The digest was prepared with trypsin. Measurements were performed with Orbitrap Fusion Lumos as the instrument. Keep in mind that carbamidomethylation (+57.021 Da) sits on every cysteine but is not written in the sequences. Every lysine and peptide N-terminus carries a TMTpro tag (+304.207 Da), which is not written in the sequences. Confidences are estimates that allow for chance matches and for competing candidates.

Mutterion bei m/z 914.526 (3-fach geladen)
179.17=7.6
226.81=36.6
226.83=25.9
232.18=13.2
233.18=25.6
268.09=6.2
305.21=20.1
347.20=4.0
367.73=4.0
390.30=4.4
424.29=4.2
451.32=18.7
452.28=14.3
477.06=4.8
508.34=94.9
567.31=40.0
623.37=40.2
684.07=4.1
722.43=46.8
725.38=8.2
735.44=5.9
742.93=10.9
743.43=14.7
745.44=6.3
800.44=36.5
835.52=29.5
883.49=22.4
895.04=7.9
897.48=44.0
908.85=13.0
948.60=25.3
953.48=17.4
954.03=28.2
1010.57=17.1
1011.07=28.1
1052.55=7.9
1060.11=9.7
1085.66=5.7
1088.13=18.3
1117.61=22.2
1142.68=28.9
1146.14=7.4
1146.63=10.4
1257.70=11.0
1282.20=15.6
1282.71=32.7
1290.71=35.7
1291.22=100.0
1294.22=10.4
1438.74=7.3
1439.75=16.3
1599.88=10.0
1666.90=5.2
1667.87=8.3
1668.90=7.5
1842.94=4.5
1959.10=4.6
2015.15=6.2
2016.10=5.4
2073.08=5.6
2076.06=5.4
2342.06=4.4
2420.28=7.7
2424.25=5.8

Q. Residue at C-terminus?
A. That is lysine (K).

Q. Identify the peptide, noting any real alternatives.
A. FDGTVEVKDGHLIVN(deam)GK [0.99]

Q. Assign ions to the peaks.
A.
305.21	cleaved tag
424.29	a1
451.32	y1
452.28	b1
508.34	y2
567.31	b2
623.37	y3
722.43	y4
725.38	b4
742.93	b8^2
743.43	b8^2 M+1
800.44	b9^2
835.52	y5
895.04	y11^2
897.48	b11^2
908.85	parent-NH3^3
948.60	y6
953.48	b6
954.03	b12^2
1010.57	b13^2
1011.07	b13^2 M+1
1052.55	b7
1060.11	b14^2
1085.66	y7
1088.13	y15^2
1117.61	b15^2
1142.68	y8
1257.70	y9
1599.88	b9

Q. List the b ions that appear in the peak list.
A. b1, b2, b4, b6, b7, b8, b9, b11, b12, b13, b14 and b15.

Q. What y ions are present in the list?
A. y1, y2, y3, y4, y5, y6, y7, y8, y9, y11 and y15.

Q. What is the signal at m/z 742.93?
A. The peak at m/z 742.93 comes from b8^2, that is, the first 8 residues (FDGTVEVK), charge 2+.